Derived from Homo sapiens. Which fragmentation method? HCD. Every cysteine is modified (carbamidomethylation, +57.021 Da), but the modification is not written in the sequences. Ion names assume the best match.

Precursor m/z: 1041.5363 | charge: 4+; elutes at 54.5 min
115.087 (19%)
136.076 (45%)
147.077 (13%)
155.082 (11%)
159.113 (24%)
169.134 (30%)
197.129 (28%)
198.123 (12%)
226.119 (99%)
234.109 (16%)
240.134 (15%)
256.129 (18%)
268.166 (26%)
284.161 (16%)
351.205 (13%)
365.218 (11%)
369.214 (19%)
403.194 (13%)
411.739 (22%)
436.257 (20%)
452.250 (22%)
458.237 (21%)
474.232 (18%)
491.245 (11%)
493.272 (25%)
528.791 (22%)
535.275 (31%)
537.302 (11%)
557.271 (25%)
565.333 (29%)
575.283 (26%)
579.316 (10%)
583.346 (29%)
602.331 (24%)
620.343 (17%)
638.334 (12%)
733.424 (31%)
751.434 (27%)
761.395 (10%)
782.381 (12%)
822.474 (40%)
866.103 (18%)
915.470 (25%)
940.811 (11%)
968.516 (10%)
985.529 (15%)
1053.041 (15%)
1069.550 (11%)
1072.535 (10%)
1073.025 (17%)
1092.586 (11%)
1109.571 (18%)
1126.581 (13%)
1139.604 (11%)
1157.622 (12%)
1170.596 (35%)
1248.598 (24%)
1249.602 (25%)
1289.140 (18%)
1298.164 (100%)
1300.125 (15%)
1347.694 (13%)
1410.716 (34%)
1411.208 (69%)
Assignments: 147.077 (y1 +Q); 234.109 (y2 +S); 491.245 (y5 +IGS); 1248.598 (y11); 1072.535 (y19++); 1170.596 (y21++ +PV); 1298.164 (y24++ +PGT); 1410.716 (y26++ +PQ); 940.811 (y26+++); 284.161 (b3 +SVP); 1289.140 (y24-H2O++); 365.218 (b4-H2O); 436.257 (b5-H2O); 537.302 (b6-H2O); 751.434 (b8-H2O); 159.113 (a2); 240.134 (internal PAA); 256.129 (internal PGT); 268.166 (internal PVA); 369.214 (internal PVAT); 452.250 (internal PGTPV); 474.232 (internal PAAYA); 575.283 (internal PAAYAT); 583.346 (internal PVATTL); 136.076 (imm. Y); 1249.602 (y11 iso1); 1411.208 (y26++ iso1)
Proposed sequence: SVPVATTLPAAYATPQPGTPVSPVQYAHLPHTFQFIGSSQ (0.60)
Observed mass: 4162.116 Da